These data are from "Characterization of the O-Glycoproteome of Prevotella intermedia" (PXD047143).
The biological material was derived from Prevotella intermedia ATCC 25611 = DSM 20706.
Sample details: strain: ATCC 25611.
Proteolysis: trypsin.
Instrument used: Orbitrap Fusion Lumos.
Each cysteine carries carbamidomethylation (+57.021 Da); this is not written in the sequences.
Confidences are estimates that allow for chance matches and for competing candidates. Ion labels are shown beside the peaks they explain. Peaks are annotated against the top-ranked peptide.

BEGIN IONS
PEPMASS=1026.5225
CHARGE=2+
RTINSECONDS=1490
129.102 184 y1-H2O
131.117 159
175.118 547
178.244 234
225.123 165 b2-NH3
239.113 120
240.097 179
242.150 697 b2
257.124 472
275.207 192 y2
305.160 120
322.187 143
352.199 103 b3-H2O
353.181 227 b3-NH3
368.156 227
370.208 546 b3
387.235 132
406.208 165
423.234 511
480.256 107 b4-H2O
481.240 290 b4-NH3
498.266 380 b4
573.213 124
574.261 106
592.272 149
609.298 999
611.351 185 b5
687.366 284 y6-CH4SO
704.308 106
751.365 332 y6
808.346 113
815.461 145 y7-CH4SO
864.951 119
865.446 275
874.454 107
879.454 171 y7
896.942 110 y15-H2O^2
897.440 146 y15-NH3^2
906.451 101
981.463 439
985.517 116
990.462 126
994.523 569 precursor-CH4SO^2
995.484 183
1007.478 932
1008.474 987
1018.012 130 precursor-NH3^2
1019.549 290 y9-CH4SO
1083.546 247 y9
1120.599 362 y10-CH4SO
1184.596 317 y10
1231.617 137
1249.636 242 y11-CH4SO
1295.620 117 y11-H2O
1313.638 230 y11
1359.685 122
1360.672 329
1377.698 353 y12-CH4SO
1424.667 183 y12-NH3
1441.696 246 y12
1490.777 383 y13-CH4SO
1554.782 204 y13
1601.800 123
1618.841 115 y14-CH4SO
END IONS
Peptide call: LQQQLQETGFKGEE[+14.0157]M[+15.9949]KK - 45%; alternatively LQQQLQETGFKGE[+14.0157]EM[+15.9949]KK - 45%